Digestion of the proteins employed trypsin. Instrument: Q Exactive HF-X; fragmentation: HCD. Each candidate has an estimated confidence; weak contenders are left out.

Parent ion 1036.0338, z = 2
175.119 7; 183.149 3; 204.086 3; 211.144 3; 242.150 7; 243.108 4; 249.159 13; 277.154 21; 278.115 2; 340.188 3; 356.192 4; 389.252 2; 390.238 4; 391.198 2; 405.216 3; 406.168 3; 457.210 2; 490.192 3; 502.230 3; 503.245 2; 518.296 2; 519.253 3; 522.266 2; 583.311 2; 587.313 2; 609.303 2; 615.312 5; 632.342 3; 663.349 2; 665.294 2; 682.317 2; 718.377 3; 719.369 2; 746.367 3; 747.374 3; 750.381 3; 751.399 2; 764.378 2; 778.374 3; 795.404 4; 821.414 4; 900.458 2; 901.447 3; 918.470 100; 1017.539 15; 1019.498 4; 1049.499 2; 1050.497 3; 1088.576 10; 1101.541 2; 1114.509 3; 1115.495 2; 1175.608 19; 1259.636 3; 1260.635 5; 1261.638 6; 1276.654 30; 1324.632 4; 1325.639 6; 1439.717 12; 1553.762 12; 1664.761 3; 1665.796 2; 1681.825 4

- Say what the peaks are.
  175.119 = y1 | 389.252 = y3 | 663.349 = y5 | 821.414 = y7 | 918.470 = y8 | 1017.539 = y9 | 1088.576 = y10 | 1175.608 = y11 | 1276.654 = y12 | 1439.717 = y13 | 1553.762 = y14 | 1681.825 = y15 | 277.154 = b2 | 390.238 = b3 | 518.296 = b4 | 632.342 = b5 | 795.404 = b6 | 747.374 = y6-17 | 900.458 = y8-18 | 901.447 = y8-17 | 1259.636 = y12-17 | 615.312 = b5-17 | 778.374 = b6-17 | 249.159 = a2 | 242.150 = internal IQ | 243.108 = internal QN | 278.115 = internal NY | 356.192 = internal IQN | 405.216 = internal YIQ | 519.253 = internal YIQN

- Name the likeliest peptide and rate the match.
  1. LYIQNYTSAVPGTC(+58.01)LTIR - confident